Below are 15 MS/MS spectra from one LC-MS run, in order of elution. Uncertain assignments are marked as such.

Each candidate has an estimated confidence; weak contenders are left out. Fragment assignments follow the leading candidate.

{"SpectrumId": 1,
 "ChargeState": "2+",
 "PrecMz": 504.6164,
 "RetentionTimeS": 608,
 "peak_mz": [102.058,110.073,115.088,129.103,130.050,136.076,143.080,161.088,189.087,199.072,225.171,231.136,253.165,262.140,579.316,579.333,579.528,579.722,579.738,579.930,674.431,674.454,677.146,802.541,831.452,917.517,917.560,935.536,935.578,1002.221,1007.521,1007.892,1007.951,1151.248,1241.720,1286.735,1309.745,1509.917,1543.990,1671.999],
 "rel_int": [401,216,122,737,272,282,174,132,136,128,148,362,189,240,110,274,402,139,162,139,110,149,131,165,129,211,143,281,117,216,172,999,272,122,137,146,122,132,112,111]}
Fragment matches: no ion series assigned
Putative peptide: unassigned
Measured neutral mass: 1007.218 Da

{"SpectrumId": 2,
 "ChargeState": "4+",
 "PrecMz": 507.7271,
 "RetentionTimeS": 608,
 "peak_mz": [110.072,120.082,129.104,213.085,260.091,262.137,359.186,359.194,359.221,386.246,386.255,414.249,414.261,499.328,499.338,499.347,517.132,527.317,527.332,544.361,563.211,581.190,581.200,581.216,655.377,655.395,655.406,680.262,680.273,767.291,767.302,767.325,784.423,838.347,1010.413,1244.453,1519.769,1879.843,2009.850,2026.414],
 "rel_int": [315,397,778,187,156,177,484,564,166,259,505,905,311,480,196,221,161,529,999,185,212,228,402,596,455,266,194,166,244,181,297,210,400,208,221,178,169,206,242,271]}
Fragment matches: no ion series assigned
Putative peptide: not identified
Measured neutral mass: 2026.879 Da

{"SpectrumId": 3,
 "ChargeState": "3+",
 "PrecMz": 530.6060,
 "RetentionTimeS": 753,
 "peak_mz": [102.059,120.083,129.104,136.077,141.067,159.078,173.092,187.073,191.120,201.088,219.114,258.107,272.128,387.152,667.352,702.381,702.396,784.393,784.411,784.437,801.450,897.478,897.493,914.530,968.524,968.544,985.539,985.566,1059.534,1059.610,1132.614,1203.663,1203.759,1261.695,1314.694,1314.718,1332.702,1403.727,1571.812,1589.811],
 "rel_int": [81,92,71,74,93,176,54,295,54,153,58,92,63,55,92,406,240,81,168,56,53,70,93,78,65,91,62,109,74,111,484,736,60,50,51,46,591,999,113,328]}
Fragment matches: 914.530 [y(9)], 985.566 [y(10) +A], 1132.614 [y(11) +F], 1203.663 [y(12) +A], 1332.702 [y(13) +E], 1403.727 [y(14) +A], 702.381 [y(14)++], 187.073 [b(2) +GE], 258.107 [b(3) +A], 387.152 [b(4) +E], 201.088 [y(2)-H2O], 272.128 [y(3)-H2O], 784.411 [y(8)-NH3], 897.493 [y(9)-NH3], 968.524 [y(10)-NH3], 1314.694 [y(13)-H2O], 159.078 [a(2)], 1589.811 [prec], 191.120 [internal-AF-CO], 219.114 [internal-AF], 120.083 [Imm-F]
Putative peptide: GEAEAFAIGARARAEA
Probability correct: 90%
Elemental formula: C67H108N22O23; Monoisotopic mass: 1588.7958 Da; Backbone bonds with an ion: 6 of 15; Measured neutral mass: 1588.796 Da

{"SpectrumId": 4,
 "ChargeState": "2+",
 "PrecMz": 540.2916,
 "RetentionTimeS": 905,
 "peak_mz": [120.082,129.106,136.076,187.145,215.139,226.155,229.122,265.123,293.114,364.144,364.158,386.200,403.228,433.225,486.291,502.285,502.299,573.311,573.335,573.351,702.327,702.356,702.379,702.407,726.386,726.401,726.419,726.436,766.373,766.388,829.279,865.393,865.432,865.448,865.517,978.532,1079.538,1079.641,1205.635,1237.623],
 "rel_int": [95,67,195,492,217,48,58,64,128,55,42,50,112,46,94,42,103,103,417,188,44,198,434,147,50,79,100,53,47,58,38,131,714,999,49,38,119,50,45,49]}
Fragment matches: no ion series assigned
Putative peptide: unknown
Measured neutral mass: 1078.569 Da

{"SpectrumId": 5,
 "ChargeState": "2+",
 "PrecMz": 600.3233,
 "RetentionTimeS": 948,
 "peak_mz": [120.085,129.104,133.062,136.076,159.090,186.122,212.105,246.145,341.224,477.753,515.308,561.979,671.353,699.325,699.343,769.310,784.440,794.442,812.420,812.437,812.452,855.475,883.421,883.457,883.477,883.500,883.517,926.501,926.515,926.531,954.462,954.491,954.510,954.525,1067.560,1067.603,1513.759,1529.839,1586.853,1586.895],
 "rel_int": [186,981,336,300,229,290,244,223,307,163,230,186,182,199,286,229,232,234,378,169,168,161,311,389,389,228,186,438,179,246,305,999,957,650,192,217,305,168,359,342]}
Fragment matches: 133.062 [y(1) +N], 246.145 [y(2) +I], 699.343 [b(7)], 812.420 [b(8) +I], 883.457 [b(9) +A], 954.491 [b(10) +A], 477.753 [b(10)++], 1067.603 [b(11) +I], 926.501 [a(10)]
Putative peptide: EDRLGGAIAAIN
Probability correct: 90%
Elemental formula: C50H86N16O18; Monoisotopic mass: 1198.6306 Da; Backbone bonds with an ion: 5 of 11; Measured neutral mass: 1198.632 Da

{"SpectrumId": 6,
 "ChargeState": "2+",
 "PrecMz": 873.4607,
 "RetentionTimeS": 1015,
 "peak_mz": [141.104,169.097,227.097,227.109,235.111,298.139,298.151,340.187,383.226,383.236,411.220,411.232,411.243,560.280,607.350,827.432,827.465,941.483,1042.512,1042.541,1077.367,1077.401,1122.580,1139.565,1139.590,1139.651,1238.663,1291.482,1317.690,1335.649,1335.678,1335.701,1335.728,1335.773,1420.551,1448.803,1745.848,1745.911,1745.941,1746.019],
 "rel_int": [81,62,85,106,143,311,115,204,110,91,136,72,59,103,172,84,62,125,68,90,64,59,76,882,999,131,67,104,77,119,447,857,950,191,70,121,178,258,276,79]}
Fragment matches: 560.280 [y(5)], 827.432 [y(8) +PAV], 941.483 [y(10) +GG], 1042.541 [y(11) +T], 1139.590 [y(12) +P], 1238.663 [y(13) +V], 1335.701 [y(14) +P], 1448.803 [y(15) +L], 169.097 [b(2) +AP], 298.139 [b(3) +E], 411.220 [b(4) +L], 607.350 [b(6) +PV], 1317.690 [y(14)-H2O], 141.104 [a(2)], 340.187 [internal-PEL]
Putative peptide: APELPVPTGGPAVGAREQ
Probability correct: 99%
Elemental formula: C76H124N22O25; Monoisotopic mass: 1744.9108 Da; Backbone bonds with an ion: 9 of 17; Measured neutral mass: 1744.907 Da

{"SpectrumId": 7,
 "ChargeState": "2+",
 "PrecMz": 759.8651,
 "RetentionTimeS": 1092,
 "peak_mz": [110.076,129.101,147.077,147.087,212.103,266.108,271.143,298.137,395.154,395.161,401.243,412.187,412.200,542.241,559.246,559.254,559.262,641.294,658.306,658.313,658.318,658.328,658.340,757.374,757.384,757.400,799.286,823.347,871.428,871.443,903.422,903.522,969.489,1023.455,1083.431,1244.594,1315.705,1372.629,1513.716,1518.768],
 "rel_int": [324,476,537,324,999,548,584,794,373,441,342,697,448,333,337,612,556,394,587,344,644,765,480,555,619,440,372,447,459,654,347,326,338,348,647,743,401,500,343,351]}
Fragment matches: 147.077 [y(2) +GA], 212.103 [b(2) +NP], 412.187 [b(4) +AE], 559.254 [b(5) +F], 658.318 [b(6) +V], 757.384 [b(7) +V], 871.428 [b(8) +N], 1244.594 [b(12)], 1372.629 [b(14) +GA], 395.154 [b(4)-NH3], 641.294 [b(6)-NH3]
Putative peptide: NPAEFVVNTSNAGAGA
Probability correct: 99%
Elemental formula: C64H99N19O24; Monoisotopic mass: 1517.7110 Da; Backbone bonds with an ion: 8 of 15; Measured neutral mass: 1517.716 Da

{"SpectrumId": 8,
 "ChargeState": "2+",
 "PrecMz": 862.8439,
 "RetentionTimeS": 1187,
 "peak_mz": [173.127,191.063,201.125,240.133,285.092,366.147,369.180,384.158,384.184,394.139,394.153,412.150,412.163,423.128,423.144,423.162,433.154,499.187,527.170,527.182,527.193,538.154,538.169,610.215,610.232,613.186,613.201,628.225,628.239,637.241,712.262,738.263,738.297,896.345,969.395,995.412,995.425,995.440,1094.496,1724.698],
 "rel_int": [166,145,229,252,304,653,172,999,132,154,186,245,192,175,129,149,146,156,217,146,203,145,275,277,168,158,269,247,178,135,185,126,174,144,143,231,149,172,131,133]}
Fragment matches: no ion series assigned
Putative peptide: unassigned
Measured neutral mass: 1723.673 Da

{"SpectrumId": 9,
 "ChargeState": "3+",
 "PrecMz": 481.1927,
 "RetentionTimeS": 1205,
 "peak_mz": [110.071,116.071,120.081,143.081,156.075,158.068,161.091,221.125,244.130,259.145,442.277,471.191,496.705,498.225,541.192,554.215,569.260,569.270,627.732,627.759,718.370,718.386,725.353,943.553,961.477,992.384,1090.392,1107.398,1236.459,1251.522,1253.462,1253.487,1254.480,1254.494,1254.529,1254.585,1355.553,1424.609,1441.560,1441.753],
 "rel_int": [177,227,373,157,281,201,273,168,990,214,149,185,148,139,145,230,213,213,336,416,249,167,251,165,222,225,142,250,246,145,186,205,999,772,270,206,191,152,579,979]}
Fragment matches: no ion series assigned
Putative peptide: no reliable match
Measured neutral mass: 1440.556 Da

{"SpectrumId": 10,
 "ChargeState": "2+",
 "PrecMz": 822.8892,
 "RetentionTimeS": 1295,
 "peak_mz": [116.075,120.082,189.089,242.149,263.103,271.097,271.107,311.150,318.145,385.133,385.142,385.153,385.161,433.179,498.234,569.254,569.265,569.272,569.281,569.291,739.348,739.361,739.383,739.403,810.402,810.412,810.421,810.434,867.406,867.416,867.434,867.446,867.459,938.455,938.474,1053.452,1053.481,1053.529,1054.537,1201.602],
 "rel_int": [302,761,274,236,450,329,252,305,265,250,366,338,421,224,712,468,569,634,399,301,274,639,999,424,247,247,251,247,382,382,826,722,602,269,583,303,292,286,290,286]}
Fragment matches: no ion series assigned
Putative peptide: none found
Measured neutral mass: 1643.764 Da

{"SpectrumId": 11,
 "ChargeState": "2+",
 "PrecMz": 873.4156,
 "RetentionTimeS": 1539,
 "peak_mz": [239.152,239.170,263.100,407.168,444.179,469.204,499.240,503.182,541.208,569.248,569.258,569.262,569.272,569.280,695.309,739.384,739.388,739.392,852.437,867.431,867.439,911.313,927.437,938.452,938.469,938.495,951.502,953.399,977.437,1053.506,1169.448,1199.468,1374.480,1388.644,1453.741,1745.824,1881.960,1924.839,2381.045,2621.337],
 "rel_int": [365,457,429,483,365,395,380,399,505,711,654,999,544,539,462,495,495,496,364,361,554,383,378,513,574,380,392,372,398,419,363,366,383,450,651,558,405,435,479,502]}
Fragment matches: no ion series assigned
Putative peptide: no peptide assigned
Measured neutral mass: 1744.817 Da

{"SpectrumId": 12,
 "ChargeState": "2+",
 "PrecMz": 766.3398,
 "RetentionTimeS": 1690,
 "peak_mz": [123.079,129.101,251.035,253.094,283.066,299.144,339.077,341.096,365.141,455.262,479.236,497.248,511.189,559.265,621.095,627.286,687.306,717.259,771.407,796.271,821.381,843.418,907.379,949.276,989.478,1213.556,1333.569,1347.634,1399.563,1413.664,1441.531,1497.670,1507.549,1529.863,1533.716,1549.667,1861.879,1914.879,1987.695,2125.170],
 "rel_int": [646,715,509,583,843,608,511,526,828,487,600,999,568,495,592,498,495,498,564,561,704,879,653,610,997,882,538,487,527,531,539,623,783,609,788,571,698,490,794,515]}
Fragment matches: no ion series assigned
Putative peptide: no confident match
Measured neutral mass: 1530.665 Da

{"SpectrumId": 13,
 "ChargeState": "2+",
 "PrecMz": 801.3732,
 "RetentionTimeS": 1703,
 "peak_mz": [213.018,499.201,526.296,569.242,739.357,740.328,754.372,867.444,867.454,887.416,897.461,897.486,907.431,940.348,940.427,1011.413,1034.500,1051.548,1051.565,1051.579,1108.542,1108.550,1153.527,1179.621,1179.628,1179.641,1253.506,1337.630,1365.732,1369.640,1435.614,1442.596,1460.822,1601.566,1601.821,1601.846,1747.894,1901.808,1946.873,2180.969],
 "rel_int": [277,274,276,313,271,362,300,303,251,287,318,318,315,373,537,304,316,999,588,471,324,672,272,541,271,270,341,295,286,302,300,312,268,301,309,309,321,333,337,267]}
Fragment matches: no ion series assigned
Putative peptide: unidentified
Measured neutral mass: 1600.732 Da

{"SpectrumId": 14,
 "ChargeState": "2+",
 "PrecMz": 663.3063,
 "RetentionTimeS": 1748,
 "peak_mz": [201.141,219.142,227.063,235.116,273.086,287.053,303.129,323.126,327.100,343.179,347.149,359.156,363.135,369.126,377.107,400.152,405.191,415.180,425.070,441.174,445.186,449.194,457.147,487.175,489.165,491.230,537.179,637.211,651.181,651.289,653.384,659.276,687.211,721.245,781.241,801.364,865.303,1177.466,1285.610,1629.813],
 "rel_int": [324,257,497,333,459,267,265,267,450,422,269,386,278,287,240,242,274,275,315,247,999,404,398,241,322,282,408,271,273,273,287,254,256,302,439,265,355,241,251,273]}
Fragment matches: no ion series assigned
Putative peptide: unassigned
Measured neutral mass: 1324.598 Da

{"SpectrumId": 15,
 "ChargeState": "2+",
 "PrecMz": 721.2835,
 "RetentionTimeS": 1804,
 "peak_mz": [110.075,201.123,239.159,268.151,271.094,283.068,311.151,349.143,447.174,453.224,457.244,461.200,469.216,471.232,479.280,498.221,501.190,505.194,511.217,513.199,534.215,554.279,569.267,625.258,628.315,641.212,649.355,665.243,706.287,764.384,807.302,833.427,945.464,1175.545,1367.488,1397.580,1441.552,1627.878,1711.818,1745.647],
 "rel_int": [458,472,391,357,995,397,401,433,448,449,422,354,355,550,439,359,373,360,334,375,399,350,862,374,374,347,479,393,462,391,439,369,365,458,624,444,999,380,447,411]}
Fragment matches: no ion series assigned
Putative peptide: unknown
Measured neutral mass: 1440.552 Da

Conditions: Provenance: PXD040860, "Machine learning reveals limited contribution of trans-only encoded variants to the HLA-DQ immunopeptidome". The sample comes from Homo sapiens. Sample conditions: run type: fraction series; strain: IHW09090; material: HLA-homozygous B lymphoblastoid cells; medium: RPMI with 15% fetal bovine serum and sodium pyruvate; extract: HLA-DQ-bound peptides (SPVL3 antibody affinity eluate); fraction: RP-HPLC fraction 20. These peptides were analyzed without prior protease digestion. Measurements were performed with TripleTOF 5600 as the instrument.